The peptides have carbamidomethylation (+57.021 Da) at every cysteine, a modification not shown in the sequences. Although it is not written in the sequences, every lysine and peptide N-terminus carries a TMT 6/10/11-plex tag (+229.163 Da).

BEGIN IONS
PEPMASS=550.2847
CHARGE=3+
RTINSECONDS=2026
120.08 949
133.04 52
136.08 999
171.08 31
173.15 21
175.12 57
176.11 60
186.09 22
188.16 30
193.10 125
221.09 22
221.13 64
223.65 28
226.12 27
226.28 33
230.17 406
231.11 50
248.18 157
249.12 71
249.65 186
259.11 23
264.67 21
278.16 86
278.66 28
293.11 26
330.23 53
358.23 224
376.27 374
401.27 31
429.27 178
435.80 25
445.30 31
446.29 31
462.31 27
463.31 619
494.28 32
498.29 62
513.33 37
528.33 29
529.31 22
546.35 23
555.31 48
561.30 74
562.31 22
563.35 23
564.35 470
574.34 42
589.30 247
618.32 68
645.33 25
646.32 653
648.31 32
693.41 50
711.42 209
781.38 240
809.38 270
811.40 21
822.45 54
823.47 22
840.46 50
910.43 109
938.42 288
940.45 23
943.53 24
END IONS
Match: QACGYEFTSK - very strong, 99%
Mods: only the fixed ones
Calculated monoisotopic mass: 1647.8332 Da
Backbone bonds with an ion: 9 of 9
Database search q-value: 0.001
Marked peaks:
- Imm-Y, 136.08
- Imm-F, 120.08
- b4, 646.32
- y2, 463.31
- y3, 564.35
- whole tag, 230.17
- y1, 376.27
- b6, 938.42
- b5, 809.38
- b3, 589.30
- a5, 781.38
- b1, 358.23
- y4, 711.42
- b2, 429.27
- internal-GY-CO, 193.10
- a6, 910.43
- a3, 561.30
- internal-FT, 249.12
- a4, 618.32
- internal-FT-CO, 221.13
- y5-H2O, 822.45
- a1, 330.23
- Imm-C(cam), 133.04
- y5, 840.46
- internal-FT-H2O, 231.11
- y4-H2O, 693.41
- a2, 401.27
- y2-H2O, 445.30
- internal-YE, 293.11
- internal-GY, 221.09

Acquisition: Sample source (organism): Homo sapiens. For digestion, trypsin was used. Spectra were recorded on Orbitrap Fusion using HCD fragmentation.